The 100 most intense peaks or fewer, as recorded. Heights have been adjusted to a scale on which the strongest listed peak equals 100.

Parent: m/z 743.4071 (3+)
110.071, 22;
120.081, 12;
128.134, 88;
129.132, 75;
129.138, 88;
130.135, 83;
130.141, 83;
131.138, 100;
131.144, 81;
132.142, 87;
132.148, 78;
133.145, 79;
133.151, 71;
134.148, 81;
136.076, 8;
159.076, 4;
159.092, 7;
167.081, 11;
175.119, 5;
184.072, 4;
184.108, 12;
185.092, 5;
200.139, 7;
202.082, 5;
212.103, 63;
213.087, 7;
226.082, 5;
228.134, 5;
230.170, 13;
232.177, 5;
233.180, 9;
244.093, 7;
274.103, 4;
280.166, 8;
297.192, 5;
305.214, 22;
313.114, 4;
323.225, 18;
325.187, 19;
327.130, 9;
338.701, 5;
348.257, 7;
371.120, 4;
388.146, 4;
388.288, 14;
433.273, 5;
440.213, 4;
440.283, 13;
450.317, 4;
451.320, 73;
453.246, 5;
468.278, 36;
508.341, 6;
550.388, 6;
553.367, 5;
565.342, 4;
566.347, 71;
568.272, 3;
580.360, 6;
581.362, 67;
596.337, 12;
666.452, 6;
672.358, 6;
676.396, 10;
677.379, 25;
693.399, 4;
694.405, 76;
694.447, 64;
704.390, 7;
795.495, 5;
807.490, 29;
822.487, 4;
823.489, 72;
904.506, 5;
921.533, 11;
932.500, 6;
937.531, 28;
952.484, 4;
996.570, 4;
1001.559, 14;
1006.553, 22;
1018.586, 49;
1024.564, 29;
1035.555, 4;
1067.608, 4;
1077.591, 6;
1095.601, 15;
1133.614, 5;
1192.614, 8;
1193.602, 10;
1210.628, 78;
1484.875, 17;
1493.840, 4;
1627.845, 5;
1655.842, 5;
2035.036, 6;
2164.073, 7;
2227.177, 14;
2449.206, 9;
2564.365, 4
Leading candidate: (+304.21)-YLLENSADPNIQDK(+304.21) (high, 99%)
Formula: C86[13C]14H160N20[15N]4O32
Bond coverage: 13 of 13
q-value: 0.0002
Protein: Ankyrin repeat domain 34B (Ankrd34b, D3ZKP1)
Residues: 69-82
Taxon: Rattus norvegicus
Neutral mass: 2227.199 Da
Residues the ladder does not order: none
Marked peaks:
128.134  reporter
129.132  reporter
129.138  reporter
130.135  reporter
130.141  reporter
131.138  reporter
131.144  reporter
132.142  reporter
132.148  reporter
133.145  reporter
133.151  reporter
134.148  reporter
136.076  imm Y
159.076  internal SA
184.072  internal NS-H2O
184.108  internal PN-CO
185.092  internal DP-CO
200.139  internal NI-CO
202.082  internal NS
212.103  internal PN
213.087  internal DP
226.082  internal EN-H2O
228.134  internal NI
244.093  internal EN
274.103  internal SAD
305.214  intact tag
325.187  internal PNI
327.130  internal DPN
338.701  y3-H2O++
388.146  internal NSAD
440.213  internal DPNI
440.283  a1
451.320  y1
453.246  internal PNIQ
468.278  b1
553.367  a2
566.347  y2
568.272  internal PNIQD
581.362  b2
666.452  a3
676.396  y3-H2O
677.379  y3-NH3
694.405  y3
694.447  b3
795.495  a4
807.490  y4
823.489  b4
904.506  y5-NH3
921.533  y5
937.531  b5
996.570  a6
1001.559  y6-NH3
1006.553  b6-H2O
1018.586  y6
1024.564  b6
1067.608  a7
1077.591  b7-H2O
1095.601  b7
1133.614  y7
1192.614  b8-H2O
1193.602  b8-NH3
1210.628  b8

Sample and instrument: The sample material stems from Rattus norvegicus. Sample conditions: material: hippocampus; time: aged (70 weeks old at start); tmt mix: ethanol gavage and water gavage rats; fraction: 24. Enzyme used for proteolysis: trypsin. MS used: Q Exactive HF.